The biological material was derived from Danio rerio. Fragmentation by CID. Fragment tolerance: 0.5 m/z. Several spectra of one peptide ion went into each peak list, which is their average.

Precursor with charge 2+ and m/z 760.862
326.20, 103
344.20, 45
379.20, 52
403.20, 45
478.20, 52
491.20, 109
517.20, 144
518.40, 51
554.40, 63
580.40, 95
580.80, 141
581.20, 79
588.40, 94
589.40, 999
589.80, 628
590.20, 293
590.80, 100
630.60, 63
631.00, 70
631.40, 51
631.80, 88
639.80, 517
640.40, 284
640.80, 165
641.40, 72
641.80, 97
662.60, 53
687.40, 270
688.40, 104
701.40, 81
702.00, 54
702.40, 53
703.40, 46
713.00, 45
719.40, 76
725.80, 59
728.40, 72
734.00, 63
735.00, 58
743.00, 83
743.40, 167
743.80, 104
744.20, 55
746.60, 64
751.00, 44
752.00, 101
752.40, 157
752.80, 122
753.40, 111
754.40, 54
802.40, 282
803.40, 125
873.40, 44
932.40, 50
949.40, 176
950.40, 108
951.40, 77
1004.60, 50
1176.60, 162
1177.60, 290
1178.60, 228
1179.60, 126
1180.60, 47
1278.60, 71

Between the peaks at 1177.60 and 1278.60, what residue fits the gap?
Spacing 101.00 -> threonine (T), residue mass 101.05.

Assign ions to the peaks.
403.20 y(3)+ +NNR, 517.20 y(4)+ +N, 687.40 y(6)+ +GL, 802.40 y(7)+ +D, 949.40 y(8)+ +F, 1177.60 y(10)+ +PM, 589.40 y(10)++, 1278.60 y(11)+ +T, 639.80 y(11)++, 344.20 b(3)+ +EIT, 719.40 b(6)+ +PMF, 1004.60 b(9)+ +DGL, 932.40 y(8)-NH3+, 580.40 y(10)-H2O++, 326.20 b(3)-H2O+, 554.40 b(5)-H2O+, 701.40 b(6)-H2O+, 873.40 b(8)-H2O+, 752.00 parent-H2O++, 688.40 y(6)+ 13C, 803.40 y(7)+ 13C, 950.40 y(8)+ 13C, 1178.60 y(10)+ 13C

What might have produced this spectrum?
1. EITPMFDGLNNNR: secure, 99%

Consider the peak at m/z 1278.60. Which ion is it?
m/z 1278.60 is assigned as y(11)+, that is, the last 11 residues (TPMFDGLNNNR), charge 1+.

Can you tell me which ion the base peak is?
m/z 589.40 is due to y(10)++, that is, the last 10 residues (PMFDGLNNNR), charge 2+.